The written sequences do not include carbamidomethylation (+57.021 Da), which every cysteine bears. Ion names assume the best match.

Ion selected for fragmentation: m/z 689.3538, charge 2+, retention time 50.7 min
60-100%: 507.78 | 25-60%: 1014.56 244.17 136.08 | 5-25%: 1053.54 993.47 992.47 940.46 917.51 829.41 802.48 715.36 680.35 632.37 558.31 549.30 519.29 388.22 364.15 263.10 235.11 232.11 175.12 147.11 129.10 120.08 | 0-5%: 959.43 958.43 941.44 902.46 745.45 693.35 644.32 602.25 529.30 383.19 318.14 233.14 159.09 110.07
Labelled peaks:
| m/z | ion |
|---|---|
| 175.12 | y1 +R |
| 519.29 | y5 |
| 632.37 | y6 +I |
| 745.45 | y7 +I |
| 802.48 | y8 +G |
| 917.51 | y9 +N[Deamidated] |
| 1014.56 | y10 +P |
| 507.78 | y10^2 |
| 558.31 | y11^2 +T |
| 263.10 | b2 +DF |
| 364.15 | b3 +T |
| 549.30 | y11-18^2 |
| 235.11 | a2 |
| 680.35 | precursor-18^2 |
| 383.19 | internal PN[Deamidated]GI |
| 120.08 | F immonium |
Suggested sequence: DFTPN[Deamidated]GIISAVSR 99%
Modified residues: deamidation on N5
Molecular formula: C60H96N16O21
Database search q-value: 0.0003

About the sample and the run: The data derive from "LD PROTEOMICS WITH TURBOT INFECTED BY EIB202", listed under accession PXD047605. Source species: Scophthalmus maximus. Liver homogenised in sucrose buffer, lipid droplets purified by ultracentrifugation and washing, proteins extracted; 4D label-free LC-MS/MS on Q Exactive HF. Sample details: material: liver lipid droplets; time: 48 hours post-injection; treatment: PBS injection (control). The protein sample was treated with trypsin for digestion. Instrument: Q Exactive HF, HCD.